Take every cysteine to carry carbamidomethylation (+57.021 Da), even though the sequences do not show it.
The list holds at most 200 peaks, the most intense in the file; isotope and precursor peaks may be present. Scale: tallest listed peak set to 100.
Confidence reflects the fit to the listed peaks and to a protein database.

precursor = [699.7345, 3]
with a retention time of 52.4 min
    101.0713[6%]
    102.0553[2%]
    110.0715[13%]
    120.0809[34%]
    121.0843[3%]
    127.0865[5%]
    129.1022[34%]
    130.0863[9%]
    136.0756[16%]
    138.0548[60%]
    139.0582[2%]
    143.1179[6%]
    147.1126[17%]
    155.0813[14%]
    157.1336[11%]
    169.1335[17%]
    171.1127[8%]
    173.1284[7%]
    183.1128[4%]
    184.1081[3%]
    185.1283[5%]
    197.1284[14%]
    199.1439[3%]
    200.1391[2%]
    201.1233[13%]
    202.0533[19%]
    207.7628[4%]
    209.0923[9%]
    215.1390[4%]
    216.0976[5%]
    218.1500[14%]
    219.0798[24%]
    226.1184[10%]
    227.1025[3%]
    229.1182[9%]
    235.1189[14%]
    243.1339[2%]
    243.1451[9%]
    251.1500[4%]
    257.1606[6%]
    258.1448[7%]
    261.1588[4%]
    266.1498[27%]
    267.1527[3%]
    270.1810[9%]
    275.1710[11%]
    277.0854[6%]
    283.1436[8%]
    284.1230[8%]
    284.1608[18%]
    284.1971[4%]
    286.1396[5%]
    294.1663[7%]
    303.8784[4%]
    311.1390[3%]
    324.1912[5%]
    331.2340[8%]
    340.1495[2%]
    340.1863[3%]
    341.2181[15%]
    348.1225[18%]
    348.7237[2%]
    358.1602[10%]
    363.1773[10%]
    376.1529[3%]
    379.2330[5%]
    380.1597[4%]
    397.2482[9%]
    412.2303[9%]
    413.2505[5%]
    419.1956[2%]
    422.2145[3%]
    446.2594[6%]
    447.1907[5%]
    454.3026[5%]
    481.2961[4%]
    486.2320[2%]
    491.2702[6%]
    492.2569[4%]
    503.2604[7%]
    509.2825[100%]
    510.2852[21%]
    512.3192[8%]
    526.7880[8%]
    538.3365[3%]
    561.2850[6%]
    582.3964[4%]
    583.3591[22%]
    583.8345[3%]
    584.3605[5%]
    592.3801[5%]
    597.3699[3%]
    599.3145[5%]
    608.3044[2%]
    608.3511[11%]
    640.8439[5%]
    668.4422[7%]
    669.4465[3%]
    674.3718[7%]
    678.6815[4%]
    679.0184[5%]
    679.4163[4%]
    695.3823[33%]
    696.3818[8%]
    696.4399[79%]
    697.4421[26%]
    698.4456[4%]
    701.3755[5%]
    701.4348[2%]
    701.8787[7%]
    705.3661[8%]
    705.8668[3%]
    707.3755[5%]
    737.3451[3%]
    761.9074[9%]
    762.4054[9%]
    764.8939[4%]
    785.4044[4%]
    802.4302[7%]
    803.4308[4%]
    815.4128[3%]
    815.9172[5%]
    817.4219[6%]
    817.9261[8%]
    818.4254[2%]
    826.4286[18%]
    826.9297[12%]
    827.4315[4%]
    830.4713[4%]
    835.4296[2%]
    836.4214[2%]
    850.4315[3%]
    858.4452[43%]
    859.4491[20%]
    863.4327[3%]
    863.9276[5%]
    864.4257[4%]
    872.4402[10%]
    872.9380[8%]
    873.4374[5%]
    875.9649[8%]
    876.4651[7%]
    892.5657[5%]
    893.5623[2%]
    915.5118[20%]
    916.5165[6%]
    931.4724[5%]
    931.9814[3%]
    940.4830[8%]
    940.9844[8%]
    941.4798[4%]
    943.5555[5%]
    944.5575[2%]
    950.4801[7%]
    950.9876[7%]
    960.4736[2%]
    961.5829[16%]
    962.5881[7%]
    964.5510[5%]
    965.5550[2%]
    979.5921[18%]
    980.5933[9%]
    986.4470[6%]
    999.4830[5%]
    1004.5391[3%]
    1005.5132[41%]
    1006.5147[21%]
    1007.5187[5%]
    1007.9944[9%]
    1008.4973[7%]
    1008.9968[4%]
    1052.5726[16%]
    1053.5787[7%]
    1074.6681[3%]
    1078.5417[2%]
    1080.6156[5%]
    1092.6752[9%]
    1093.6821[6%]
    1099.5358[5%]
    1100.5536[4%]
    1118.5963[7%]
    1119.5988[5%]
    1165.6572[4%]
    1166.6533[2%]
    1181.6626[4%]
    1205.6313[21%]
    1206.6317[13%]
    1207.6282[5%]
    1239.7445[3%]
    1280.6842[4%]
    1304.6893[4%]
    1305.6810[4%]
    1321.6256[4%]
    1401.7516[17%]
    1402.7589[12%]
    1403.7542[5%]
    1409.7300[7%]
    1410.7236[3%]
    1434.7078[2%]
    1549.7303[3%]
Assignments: imm(Q) = 101.0713; imm(H) = 110.0715; imm(F) = 120.0809; imm(F) M+1 = 121.0843; y1-H2O = 129.1022; y1-NH3 = 130.0863; imm(Y) = 136.0756; int. GL-CO = 143.1179; y1 = 147.1126; int. AI-CO = 157.1336; int. PV-CO = 169.1335; int. GL = 171.1127; int. SI-CO = 173.1284; int. SI-H2O = 183.1128; int. AI = 185.1283; int. PV = 197.1284; int. SI = 201.1233; b2-NH3 = 226.1184; int. PH = 235.1189; b2 = 243.1451; y2-H2O = 257.1606; y2-NH3 = 258.1448; int. IF = 261.1588; int. PVS-H2O = 266.1498; int. PVS-H2O M+1 = 267.1527; int. GLV = 270.1810; y2 = 275.1710; int. FY-CO = 283.1436; int. PVS = 284.1608; int. LVA = 284.1971; int. FY = 311.1390; int. GLVA = 341.2181; b7++ = 348.7237; int. PHQ = 363.1773; b8++ = 397.2482; y3 = 412.2303; b4 = 413.2505; b10-H2O++ = 481.2961; y4-H2O = 491.2702; y4-NH3 = 492.2569; y8++ = 503.2604; y4 = 509.2825; y4 M+1 = 510.2852; b5 = 512.3192; b6 = 583.3591; b6 M+1 = 584.3605; y5 = 608.3511; a7 = 668.4422; a7 M+1 = 669.4465; b7-NH3 = 679.4163; y6 = 695.3823; y6 M+1 = 696.3818; b7 = 696.4399; b7 M+1 = 697.4421; b7 M+2 = 698.4456; y12++ = 701.3755; y12++ M+1 = 701.8787; int. PVSIFY = 707.3755; y7 = 858.4452; y7 M+1 = 859.4491; b9 = 892.5657; b9 M+1 = 893.5623; b10-H2O = 961.5829; b10-H2O M+1 = 962.5881; b10 = 979.5921; b10 M+1 = 980.5933; y8 = 1005.5132; y8 M+1 = 1006.5147; y8 M+2 = 1007.5187; b11-H2O = 1074.6681; b11 = 1092.6752; b11 M+1 = 1093.6821; y9 = 1118.5963; y9 M+1 = 1119.5988; y10 = 1205.6313; y10 M+1 = 1206.6317; y10 M+2 = 1207.6282; b12 = 1239.7445; y11 = 1304.6893; y12 = 1401.7516; y12 M+1 = 1402.7589; y12 M+2 = 1403.7542
Proposed sequence: NKGLVAIPVSIFYSVPHQK
ID confidence: firm, 99%
Close rivals: none close
Modified residues: none
Formula: C99H157N25O25
Calculated monoisotopic mass: 2096.1782 Da
Precursor error: +1.6 ppm
Explained intensity: 60%
Backbone bonds with an ion: 16 of 18
Taxon: Homo sapiens
Order not fixed by the main ion series: N1-K2, G3-L4

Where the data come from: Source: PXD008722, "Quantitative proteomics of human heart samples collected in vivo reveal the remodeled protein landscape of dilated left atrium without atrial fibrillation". Organism: Homo sapiens. Experimental condition: material: right atrium biopsy; clinical group: mitral valve regurgitation; fraction: 7. Protein digestion was performed with trypsin. Instrument: Q Exactive; fragmentation: HCD.